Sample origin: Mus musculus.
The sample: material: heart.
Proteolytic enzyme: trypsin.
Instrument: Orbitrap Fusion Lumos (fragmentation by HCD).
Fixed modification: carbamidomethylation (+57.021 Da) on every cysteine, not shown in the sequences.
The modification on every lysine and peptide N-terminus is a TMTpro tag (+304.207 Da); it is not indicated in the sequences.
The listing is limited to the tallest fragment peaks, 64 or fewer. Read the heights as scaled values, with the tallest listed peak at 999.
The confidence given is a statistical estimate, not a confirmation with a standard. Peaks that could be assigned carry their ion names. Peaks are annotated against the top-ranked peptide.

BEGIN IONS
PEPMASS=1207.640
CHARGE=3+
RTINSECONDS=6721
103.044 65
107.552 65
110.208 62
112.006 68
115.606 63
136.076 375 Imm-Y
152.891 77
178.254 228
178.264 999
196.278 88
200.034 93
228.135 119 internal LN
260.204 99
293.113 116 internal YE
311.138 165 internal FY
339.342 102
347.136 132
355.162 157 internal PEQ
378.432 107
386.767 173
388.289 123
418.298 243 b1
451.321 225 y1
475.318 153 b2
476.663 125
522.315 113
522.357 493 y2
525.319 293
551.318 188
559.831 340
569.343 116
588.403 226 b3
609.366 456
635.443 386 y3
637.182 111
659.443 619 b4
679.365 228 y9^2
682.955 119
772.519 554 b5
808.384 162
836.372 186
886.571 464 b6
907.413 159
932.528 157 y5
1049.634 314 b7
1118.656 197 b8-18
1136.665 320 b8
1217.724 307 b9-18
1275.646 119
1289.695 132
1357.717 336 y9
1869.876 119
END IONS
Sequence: LGLALNYSVFYYEIQNAPEQACHLAK [firm, 99%]
Formula: C154[13C]14H256N36[15N]4O46S | Monoisotopic mass: 3619.8994 Da | Intensity explained: 54% | Cleavages seen: 13 of 25 | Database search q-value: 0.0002 | From protein: 14-3-3 protein gamma (Ywhag, P61982) | Species: Mus musculus | Observed mass: 3619.898 Da | Residues the ladder does not order: V9-A17, P18-A21, C22-H23